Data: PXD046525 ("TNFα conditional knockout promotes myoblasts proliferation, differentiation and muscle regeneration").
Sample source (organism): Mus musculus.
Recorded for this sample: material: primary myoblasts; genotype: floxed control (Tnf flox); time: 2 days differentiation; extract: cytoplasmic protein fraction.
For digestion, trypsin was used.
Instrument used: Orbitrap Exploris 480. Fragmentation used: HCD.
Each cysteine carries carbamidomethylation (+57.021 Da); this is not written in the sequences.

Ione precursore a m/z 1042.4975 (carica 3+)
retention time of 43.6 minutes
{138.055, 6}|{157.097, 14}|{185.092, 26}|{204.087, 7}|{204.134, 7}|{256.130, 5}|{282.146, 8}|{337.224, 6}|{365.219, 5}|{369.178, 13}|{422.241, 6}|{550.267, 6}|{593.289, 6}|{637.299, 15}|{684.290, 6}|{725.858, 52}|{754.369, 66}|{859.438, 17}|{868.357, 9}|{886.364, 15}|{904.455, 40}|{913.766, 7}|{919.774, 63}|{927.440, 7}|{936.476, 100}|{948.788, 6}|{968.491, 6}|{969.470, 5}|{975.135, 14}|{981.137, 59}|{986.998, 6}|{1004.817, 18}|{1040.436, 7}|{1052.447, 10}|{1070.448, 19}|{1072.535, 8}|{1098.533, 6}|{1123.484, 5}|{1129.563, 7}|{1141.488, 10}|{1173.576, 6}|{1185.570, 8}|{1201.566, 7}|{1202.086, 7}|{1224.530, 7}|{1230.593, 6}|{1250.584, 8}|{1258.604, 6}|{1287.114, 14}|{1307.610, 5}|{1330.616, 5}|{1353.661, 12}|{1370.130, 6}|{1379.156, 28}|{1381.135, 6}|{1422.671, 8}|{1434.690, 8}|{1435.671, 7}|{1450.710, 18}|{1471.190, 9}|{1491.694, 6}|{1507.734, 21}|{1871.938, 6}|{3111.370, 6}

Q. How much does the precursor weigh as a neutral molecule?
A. The expression (m/z − 1.00728) × 3 evaluates to 3124.471 Da.

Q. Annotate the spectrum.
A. a2 157.097 | b2 185.092 | y2 204.134 | int APS 256.130 | b3 282.146 | int PGPI 365.219 | b4 369.178 | int PGPIG 422.241 | y5 550.267 | y12++ 593.289 | y6 637.299 | y15++ 725.858 | y16++ 754.369 | y18++ 859.438 | y9 904.455 | y20++ 936.476 | y34+++ 948.788 | y35+++ 981.137 | y21++ 986.998 | y36+++ 1004.817 | y24++ 1072.535 | y11 1098.533 | y26++ 1129.563 | y12 1185.570 | y30++ 1258.604 | y31++ 1287.114 | y32++ 1330.616 | y14 1353.661 | y33++ 1379.156 | y34++ 1422.671 | y15 1450.710 | y35++ 1471.190 | y16 1507.734 | y20 1871.938

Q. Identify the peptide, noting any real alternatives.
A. {"[Acetyl]-AAPSPSGGGGSGGGGGTPGPIGPPASGHPAVSSMQGK": "near certain, 99%"}